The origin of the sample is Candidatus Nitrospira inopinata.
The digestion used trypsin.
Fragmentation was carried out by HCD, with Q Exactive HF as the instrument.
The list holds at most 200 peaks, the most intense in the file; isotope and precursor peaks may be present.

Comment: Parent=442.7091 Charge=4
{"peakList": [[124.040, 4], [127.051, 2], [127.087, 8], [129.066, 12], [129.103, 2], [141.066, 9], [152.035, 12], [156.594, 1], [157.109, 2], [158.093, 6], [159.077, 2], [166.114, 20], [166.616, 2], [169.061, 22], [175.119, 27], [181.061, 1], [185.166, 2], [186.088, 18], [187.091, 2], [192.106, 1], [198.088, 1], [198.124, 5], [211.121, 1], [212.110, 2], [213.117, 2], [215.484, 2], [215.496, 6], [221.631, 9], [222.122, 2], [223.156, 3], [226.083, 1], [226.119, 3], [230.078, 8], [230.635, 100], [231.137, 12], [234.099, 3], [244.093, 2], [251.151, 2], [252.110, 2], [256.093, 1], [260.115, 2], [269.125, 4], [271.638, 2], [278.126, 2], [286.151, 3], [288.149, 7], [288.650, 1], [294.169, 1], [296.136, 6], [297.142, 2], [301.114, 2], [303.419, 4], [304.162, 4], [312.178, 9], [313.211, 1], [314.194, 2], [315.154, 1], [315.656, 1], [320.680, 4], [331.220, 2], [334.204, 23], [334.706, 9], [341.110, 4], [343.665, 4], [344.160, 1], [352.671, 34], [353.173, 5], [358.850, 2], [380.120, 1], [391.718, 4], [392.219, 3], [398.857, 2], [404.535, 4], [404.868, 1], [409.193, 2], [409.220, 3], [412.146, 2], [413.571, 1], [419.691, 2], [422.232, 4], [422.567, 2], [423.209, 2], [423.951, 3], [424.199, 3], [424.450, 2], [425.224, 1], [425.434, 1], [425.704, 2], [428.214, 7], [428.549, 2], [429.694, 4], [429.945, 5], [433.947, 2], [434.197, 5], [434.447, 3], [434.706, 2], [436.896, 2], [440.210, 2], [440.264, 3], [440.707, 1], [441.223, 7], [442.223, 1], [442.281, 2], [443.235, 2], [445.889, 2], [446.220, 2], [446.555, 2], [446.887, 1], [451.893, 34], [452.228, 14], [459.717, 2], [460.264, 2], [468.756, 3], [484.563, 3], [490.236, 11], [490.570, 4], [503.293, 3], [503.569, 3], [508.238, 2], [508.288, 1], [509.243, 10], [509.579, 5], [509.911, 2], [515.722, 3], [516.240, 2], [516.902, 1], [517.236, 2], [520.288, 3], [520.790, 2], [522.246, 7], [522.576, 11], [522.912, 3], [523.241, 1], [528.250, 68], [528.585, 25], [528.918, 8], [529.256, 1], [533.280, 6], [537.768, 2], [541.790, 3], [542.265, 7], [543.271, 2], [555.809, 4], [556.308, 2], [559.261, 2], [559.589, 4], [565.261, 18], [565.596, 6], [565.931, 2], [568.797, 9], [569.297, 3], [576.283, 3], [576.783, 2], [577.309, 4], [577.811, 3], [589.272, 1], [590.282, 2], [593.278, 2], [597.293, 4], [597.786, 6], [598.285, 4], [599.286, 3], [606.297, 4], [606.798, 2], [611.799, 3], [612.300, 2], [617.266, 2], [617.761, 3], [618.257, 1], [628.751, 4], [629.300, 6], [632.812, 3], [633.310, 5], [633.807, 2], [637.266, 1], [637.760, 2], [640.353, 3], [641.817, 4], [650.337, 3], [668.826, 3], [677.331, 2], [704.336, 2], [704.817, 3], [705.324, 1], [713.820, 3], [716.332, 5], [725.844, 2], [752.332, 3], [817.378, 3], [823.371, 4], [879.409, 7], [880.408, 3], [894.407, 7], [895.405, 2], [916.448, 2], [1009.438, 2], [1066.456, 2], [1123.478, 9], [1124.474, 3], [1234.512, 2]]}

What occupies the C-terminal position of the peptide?
Arginine, symbol R.

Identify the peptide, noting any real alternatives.
GQGGDAAHRVDEDERR
Confidence: near certain, 99%
Other possibilities: none in contention

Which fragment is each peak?
157.109 y1-H2O, 158.093 a2, 166.114 y2 2+, 166.616 y2 2+ M+1, 169.061 b2-NH3, 175.119 y1, 186.088 b2, 187.091 b2 M+1, 221.631 y3-H2O 2+, 222.122 y3-NH3 2+, 226.083 b3-NH3, 230.078 internal-GGD, 230.635 y3 2+, 231.137 y3 2+ M+1, 244.093 internal-GDA, 286.151 internal-ER, 288.149 y4 2+, 288.650 y4 2+ M+1, 294.169 internal-HR, 301.114 internal-GGDA, 313.211 y2-H2O, 314.194 y2-NH3, 331.220 y2, 343.665 y5-H2O 2+, 344.160 y5-NH3 2+, 352.671 y5 2+, 353.173 y5 2+ M+1, 358.850 y8 3+, 404.535 y9 3+, 404.868 y9 3+ M+1, 425.704 b9 2+, 428.214 y10 3+, 428.549 y10 3+ M+1, 451.893 y11 3+, 452.228 y11 3+ M+1, 459.717 y7 2+, 460.264 y3, 490.236 y12 3+, 490.570 y12 3+ M+1, 509.243 y13 3+, 509.579 y13 3+ M+1, 509.911 y13 3+ M+2, 528.250 y14 3+, 528.585 y14 3+ M+1, 528.918 y14 3+ M+2, 529.256 y14 3+ M+3, 537.768 y8 2+, 597.293 y9-H2O 2+, 597.786 y9-NH3 2+, 598.285 y9-NH3 2+ M+1, 606.297 y9 2+, 606.798 y9 2+ M+1, 632.812 y10-H2O 2+, 633.310 y10-NH3 2+, 633.807 y10-NH3 2+ M+1, 641.817 y10 2+, 668.826 y11-NH3 2+, 677.331 y11 2+, 704.336 y5, 725.844 y12-H2O 2+